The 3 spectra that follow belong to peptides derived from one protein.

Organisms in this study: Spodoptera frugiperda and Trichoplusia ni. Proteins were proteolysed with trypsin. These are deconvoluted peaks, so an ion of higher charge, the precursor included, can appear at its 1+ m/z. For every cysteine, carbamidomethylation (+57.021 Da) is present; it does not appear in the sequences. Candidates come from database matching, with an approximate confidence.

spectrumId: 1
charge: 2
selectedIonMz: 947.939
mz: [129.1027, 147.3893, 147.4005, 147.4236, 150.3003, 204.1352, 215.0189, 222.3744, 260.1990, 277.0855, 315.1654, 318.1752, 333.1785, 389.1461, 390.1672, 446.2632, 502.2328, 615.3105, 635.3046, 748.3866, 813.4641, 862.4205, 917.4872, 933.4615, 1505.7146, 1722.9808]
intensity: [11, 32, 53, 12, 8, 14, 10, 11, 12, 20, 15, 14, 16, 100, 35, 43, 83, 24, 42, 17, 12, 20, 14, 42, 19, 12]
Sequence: M[Oxidation]ELDSEQLANLSTENGK (99%)
Peak annotations:
129.1027: y1-H2O
204.1352: y2
277.0855: b2
315.1654: internal NLS
318.1752: y3
390.1672: b3
635.3046: y6
748.3866: y7
862.4205: y8
933.4615: y9
1505.7146: y14

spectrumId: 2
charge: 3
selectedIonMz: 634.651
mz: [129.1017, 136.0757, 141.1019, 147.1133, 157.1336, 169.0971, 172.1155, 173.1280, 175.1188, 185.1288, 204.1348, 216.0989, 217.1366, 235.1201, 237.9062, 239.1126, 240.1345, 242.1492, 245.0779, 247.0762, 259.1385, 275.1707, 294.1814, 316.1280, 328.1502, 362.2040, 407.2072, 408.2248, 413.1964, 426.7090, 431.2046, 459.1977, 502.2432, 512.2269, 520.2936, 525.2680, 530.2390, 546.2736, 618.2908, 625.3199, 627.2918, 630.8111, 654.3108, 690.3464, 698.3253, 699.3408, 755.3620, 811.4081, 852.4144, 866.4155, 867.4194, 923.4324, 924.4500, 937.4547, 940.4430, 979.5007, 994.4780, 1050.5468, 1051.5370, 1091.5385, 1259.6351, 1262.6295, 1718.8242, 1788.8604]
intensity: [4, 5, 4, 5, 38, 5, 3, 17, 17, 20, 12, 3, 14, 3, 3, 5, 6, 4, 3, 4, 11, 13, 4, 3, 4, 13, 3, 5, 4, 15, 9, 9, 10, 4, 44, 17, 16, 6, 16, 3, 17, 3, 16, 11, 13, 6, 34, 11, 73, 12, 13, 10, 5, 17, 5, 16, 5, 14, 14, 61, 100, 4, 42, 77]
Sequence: IAGYTHPAPAAPTEYSAGK (99%)
Peak annotations:
129.1017: y1-H2O
136.0757: immonium Y
141.1019: internal PA-CO
147.1133: y1
157.1336: a2
169.0971: internal PA
185.1288: b2
204.1348: y2
216.0989: internal SAG
235.1201: internal HP
239.1126: internal TH
240.1345: internal APA
242.1492: b3
275.1707: y3
328.1502: internal PTE
362.2040: y4
407.2072: internal THPA
408.2248: internal PAPAA
426.7090: y8^2
459.1977: internal GYTH
525.2680: y5
546.2736: y11^2
654.3108: y6
755.3620: y7
811.4081: b8
852.4144: y8
979.5007: b10
994.4780: y10
1050.5468: b11
1091.5385: y11
1259.6351: y13
1788.8604: y18

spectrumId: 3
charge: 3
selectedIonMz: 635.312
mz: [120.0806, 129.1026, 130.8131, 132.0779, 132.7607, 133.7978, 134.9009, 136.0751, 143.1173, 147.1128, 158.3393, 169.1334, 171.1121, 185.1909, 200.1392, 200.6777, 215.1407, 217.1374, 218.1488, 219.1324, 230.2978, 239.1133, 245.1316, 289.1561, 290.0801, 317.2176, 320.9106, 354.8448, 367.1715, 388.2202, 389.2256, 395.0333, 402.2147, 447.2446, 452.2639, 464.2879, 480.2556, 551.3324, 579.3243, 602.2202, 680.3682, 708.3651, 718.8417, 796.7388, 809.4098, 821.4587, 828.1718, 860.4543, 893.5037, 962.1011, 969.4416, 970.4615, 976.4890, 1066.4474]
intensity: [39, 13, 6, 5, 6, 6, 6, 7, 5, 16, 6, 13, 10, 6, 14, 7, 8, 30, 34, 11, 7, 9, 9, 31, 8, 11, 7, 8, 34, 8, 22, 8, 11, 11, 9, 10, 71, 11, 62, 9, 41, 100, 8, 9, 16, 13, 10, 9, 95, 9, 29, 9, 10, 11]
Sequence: THGALVELNCETDFVAK (99%)
Peak annotations:
120.0806: immonium F
129.1026: y1-H2O
143.1173: internal VA-CO
147.1128: y1
171.1121: internal VA
200.1392: y2-H2O
218.1488: y2
239.1133: b2
290.0801: internal CE
317.2176: y3
367.1715: b4
452.2639: a5
464.2879: y4
480.2556: b5
551.3324: a6
579.3243: b6
680.3682: y6
708.3651: b7
809.4098: y7
821.4587: b8
969.4416: y8
1066.4474: y9-NH3

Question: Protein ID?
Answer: Elongation factor Ts, mitochondrial (LOC113493195, A0A7E5VEY4, Trichoplusia ni).

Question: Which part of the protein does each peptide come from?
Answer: THGALVELNCETDFVAK (117-133), MELDSEQLANLSTENGK (165-181), IAGYTHPAPAAPTEYSAGK (215-233).

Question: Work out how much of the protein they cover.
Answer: Coverage = 53/338 residues = 16%.